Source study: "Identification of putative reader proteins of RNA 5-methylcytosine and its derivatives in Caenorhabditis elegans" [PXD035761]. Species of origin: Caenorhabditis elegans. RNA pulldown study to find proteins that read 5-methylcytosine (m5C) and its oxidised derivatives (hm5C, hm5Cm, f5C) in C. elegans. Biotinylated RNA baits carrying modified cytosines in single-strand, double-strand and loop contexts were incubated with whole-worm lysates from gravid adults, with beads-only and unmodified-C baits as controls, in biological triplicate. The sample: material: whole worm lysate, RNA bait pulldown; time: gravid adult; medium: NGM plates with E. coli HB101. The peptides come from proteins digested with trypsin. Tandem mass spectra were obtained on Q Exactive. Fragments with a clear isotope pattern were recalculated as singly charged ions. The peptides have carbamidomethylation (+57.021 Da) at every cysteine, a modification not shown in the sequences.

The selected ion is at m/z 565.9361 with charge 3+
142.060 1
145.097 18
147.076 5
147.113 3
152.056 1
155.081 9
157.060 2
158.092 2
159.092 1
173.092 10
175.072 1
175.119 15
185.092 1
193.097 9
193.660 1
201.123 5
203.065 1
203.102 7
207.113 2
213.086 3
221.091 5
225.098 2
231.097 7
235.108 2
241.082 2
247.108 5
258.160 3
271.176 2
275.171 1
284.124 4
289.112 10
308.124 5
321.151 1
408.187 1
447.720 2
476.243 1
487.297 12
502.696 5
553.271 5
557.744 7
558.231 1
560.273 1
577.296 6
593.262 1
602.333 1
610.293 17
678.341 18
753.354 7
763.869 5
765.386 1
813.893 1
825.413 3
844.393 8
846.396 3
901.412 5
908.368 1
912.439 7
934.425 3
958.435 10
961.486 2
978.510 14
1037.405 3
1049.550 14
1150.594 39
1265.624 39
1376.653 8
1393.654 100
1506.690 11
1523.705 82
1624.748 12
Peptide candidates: {"ATEEDTAGRYDQALR": "almost certain, 99%"}
Theoretical neutral mass: 1694.7860 Da
Error: +0.3 ppm
Explained intensity: 52%
Protein match: vesicle-fusing ATPase (vps-4, Q9BL83)
Taxon: Caenorhabditis elegans
Observed mass: 1694.786 Da
Residues the ladder does not order: G8-R9, Y10-D11, Q12-L14
Fragment assignments:
* 175.12 = y1 +R
* 487.30 = y4 +QAL
* 765.39 = y6 +YD
* 978.51 = y8 +GR
* 1049.55 = y9 +A
* 1150.59 = y10 +T
* 1265.62 = y11 +D
* 1523.71 = y13 +EE
* 1624.75 = y14 +T
* 173.09 = b2 +AT
* 158.09 = y1-NH3
* 271.18 = y2-NH3
* 961.49 = y8-NH3
* 1376.65 = y12-H2O
* 1506.69 = y13-NH3
* 753.35 = y13-H2O^2
* 155.08 = b2-H2O
* 284.12 = b3-H2O
* 145.10 = a2
* 203.10 = int. TE-CO
* 213.09 = int. TE-H2O
* 231.10 = int. TE